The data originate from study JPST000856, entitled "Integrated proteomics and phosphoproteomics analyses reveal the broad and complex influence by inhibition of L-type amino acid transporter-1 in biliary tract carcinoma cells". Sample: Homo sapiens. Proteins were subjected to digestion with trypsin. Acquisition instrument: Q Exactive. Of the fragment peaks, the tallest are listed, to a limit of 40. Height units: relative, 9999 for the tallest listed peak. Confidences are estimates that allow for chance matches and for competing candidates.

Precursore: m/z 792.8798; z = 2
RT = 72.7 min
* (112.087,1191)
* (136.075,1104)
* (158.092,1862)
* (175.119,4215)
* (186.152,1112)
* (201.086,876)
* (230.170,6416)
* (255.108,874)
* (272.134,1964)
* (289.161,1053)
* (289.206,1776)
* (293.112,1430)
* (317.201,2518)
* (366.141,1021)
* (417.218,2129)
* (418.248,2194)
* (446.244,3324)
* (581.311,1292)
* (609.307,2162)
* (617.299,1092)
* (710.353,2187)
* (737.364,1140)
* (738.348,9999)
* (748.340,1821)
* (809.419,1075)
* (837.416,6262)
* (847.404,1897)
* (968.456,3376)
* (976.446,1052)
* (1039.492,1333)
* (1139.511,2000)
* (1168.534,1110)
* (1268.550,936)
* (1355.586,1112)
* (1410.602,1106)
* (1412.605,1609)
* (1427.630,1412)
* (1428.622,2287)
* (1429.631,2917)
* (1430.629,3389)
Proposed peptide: [TMT6plex]-SQ[Deamidated]YEVMAEQNR (0.99)
Chemical formula: C63[13C]4H106N17[15N]O24S | Intensity explained: 79% | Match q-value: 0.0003 | From protein: Keratin, type I cytoskeletal 19 (KRT19, P08727) | Residues: 254-264 | Measured neutral mass: 1583.745 Da | Residues whose order the peaks leave open: none
Peak labels:
ion	m/z
y1	175.12
y2	289.16
y3	417.22
y5	617.30
y6	748.34
y7	847.40
y8	976.45
y9	1139.51
y10	1268.55
b1	317.20
b2	446.24
b3	609.31
b4	738.35
b5	837.42
b6	968.46
b7	1039.49
b8	1168.53
y1-NH3	158.09
y2-NH3	272.13
a1	289.21
a2	418.25
a3	581.31
a4	710.35
a5	809.42
internal AE	201.09
internal Q[Deamidated]Y	293.11
imm. R-NH3	112.09
imm. Y	136.08
tag ion	230.17